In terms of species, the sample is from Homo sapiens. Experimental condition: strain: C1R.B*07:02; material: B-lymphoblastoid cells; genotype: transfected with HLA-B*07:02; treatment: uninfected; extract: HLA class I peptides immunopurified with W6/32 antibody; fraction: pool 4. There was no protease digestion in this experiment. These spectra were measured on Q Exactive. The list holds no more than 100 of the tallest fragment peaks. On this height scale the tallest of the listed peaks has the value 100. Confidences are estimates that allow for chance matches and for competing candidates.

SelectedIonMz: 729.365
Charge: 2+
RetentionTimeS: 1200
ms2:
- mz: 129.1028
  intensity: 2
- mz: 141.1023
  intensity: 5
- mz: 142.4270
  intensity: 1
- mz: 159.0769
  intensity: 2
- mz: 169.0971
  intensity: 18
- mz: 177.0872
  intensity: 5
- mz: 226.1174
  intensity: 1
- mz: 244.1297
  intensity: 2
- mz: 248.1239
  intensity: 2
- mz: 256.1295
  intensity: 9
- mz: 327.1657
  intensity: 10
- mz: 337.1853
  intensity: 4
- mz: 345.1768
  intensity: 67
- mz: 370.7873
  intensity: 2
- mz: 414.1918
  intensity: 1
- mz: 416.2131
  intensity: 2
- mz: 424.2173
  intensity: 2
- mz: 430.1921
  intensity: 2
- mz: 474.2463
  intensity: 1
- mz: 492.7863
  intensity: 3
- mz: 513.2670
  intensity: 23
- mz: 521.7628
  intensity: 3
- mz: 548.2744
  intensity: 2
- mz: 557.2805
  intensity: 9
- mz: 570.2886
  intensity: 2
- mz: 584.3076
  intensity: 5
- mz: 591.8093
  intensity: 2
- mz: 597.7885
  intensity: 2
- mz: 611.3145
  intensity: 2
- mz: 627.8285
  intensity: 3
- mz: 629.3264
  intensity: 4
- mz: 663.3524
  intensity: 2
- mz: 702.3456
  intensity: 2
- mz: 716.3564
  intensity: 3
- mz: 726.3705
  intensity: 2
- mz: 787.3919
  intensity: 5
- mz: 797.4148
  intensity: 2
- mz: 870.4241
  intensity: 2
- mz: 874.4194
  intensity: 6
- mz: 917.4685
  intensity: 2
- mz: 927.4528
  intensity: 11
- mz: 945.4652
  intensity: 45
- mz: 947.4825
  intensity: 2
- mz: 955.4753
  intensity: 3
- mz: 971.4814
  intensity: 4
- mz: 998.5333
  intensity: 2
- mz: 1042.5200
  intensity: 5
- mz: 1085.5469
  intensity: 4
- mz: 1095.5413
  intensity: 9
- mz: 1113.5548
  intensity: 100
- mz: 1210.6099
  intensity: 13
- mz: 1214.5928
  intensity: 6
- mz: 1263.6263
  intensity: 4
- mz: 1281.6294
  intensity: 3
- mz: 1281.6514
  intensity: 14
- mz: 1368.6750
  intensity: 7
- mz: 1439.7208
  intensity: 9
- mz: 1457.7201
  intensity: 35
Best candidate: DKADKASASAPAPASA 0.99
Molecular formula: C60H100N18O24; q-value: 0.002; Protein: Integral membrane protein 2C (ITM2C, Q9NQX7); Location: 16-31; Measured neutral mass: 1456.715 Da; Order not fixed by the main ion series: D1-K2, A3-D4, K5-A6
Assignments:
141.1023: int AP-CO
159.0769: y2-H2O
169.0971: int AP
177.0872: y2
226.1174: b2-H2O
244.1297: b2
248.1239: y3
256.1295: int SAP
327.1657: y4-H2O
337.1853: int APAP
345.1768: y4
416.2131: y5
424.2173: int PAPAS
430.1921: b4
513.2670: y6
521.7628: b11^2
548.2744: b12-H2O^2
557.2805: b12^2
584.3076: y7
611.3145: b6-H2O
629.3264: b6
716.3564: b7
787.3919: b8
874.4194: b9
917.4685: a10
927.4528: b10-H2O
945.4652: b10
1042.5200: b11
1095.5413: b12-H2O
1113.5548: b12
1210.6099: b13
1214.5928: y14
1263.6263: b14-H2O
1281.6514: b14
1368.6750: b15
1457.7201: p